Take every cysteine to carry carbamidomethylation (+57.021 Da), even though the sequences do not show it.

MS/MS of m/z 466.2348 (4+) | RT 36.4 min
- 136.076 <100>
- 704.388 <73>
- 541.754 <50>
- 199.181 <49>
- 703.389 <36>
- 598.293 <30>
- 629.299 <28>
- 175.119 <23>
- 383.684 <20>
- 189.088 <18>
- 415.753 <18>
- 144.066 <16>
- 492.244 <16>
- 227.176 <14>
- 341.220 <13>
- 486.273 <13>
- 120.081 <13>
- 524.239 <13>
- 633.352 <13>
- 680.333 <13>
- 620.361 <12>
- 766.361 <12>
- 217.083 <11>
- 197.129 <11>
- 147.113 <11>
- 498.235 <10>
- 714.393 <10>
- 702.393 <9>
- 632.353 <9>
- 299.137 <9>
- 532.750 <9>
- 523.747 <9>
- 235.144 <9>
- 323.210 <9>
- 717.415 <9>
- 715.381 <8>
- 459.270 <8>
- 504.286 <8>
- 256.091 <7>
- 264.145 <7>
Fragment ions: y1 +R = 175.119 | y4 +STE = 492.244 | y5 +H = 629.299 | y6 +H = 766.361 | y6^2 = 383.684 | y8^2 +TQ = 498.235 | y9^2 +S = 541.754 | y10^2 +L = 598.293 | b3 +QLV = 341.220 | b4 +Y = 504.286 | y9-H2O^2 = 532.750 | b3-H2O = 323.210 | b4-H2O = 486.273 | ST internal = 189.088 | imm. Y = 136.076
Candidate peptides: {"QLVYYLSTQHHSTER": "99%"}
Modifications: none | Molecular formula: C82H124N24O26 | Precursor mass error: -0.9 ppm | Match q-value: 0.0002 | Protein: Dipeptidyl peptidase 4 (dpp4, Q2UH35) | Protein positions: 403-417 | Taxon: Aspergillus oryzae

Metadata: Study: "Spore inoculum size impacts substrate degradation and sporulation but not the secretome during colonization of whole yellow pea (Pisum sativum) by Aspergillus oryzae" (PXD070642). Organisms in this study: Lathyrus oleraceus and Aspergillus oryzae RIB40. Conditions of this sample: material: aqueous extract of colonized pea; time: 7 days; medium: whole yellow pea (solid-state fermentation). The protease used was trypsin. For these measurements the instrument was Orbitrap Exploris 480.